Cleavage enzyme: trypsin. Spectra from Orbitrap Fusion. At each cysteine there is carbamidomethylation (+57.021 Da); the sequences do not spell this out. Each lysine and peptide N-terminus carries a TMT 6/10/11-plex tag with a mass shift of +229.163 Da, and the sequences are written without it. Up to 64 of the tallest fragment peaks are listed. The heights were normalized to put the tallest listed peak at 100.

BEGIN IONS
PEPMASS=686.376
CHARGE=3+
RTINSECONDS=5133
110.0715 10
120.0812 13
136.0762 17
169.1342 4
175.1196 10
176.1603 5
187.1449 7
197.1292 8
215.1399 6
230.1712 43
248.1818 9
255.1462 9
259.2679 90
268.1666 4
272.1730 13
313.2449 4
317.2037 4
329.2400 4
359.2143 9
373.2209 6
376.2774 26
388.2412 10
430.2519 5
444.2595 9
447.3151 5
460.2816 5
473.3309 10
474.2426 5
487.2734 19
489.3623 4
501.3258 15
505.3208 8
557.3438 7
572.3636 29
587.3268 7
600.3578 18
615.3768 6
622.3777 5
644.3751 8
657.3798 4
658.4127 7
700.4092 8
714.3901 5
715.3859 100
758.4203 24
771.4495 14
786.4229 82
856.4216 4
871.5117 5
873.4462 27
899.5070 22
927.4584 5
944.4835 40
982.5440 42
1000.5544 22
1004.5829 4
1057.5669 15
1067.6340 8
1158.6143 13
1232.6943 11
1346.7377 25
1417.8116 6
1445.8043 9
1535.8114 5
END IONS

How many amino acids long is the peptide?
Residues: 18.

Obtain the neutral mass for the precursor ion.
Taking the proton mass 1.00728 off the m/z and then multiplying by 3 gives 2056.106 Da.

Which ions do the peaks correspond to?
y1 175.1196, int. LT-CO 187.1449, int. LT-H2O 197.1292, int. LT 215.1399, cleaved tag 230.1712, y2-NH3 255.1462, y2 272.1730, b1 359.2143, y3 373.2209, b2 430.2519, y4 444.2595, b3 487.2734, y5 557.3438, a4 572.3636, b4 600.3578, y6 644.3751, b5 715.3859, y7 758.4203, b6 786.4229, y8-NH3 856.4216, a7 871.5117, y8 873.4462, b7 899.5070, y9-NH3 927.4584, y9 944.4835, b8-H2O 982.5440, b8 1000.5544, y10 1057.5669, y11 1158.6143

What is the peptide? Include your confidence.
EAGIDALTLADNSLATPR, probability 0.99

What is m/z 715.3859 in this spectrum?
Peak at m/z 715.3859, assigned b5: the first 5 residues (EAGID), charge 1+.

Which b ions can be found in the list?
b1, b2, b3, b4, b5, b6, b7 and b8.

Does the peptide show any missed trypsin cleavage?
Count: 0.